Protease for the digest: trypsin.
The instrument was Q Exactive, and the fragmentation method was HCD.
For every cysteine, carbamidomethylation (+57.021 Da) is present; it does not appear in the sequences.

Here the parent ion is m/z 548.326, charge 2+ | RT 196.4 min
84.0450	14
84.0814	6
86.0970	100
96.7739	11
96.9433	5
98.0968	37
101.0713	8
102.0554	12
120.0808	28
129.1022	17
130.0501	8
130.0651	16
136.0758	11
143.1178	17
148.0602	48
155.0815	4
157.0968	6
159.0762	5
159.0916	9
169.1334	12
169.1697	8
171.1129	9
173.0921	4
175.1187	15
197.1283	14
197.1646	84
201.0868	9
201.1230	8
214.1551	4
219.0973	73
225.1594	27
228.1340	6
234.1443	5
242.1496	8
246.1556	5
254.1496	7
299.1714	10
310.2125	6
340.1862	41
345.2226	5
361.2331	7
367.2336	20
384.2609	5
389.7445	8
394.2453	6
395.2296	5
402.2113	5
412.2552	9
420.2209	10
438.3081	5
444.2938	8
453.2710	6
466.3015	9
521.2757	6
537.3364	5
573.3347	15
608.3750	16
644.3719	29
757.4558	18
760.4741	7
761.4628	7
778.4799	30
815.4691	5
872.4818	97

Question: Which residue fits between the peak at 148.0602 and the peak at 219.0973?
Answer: The residue mass of alanine (A) is 71.0371, which matches the gap of 71.0371.

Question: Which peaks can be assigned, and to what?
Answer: {"148.06": "y1 +E", "219.10": "y2 +A", "242.15": "b2 +QL", "299.17": "b3 +G", "412.26": "b4 +I", "608.38": "b6 +PV", "778.48": "b8 +LG", "130.05": "y1-H2O", "201.09": "y2-H2O", "394.25": "b4-H2O", "395.23": "b4-NH3", "760.47": "b8-H2O", "101.07": "a1", "214.16": "a2", "384.26": "a4", "228.13": "int(GVA)", "310.21": "int(IPV)", "367.23": "int(GIPV)", "466.30": "int(PVLGV)", "537.34": "int(PVLGVA)", "84.05": "imm(E-H2O)", "86.10": "imm(L/I)", "102.06": "imm(E)"}

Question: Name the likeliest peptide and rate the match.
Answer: QLGIPVLGVAE (confidence 99%)

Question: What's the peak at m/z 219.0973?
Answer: Ion y2 is the peak at m/z 219.0973: the last 2 residues (AE), charge 1+.

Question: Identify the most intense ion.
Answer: At m/z 86.0970: imm(L/I), corresponding to the immonium ion of leucine or isoleucine.

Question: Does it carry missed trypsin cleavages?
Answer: No, none.

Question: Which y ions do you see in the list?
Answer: y1 and y2.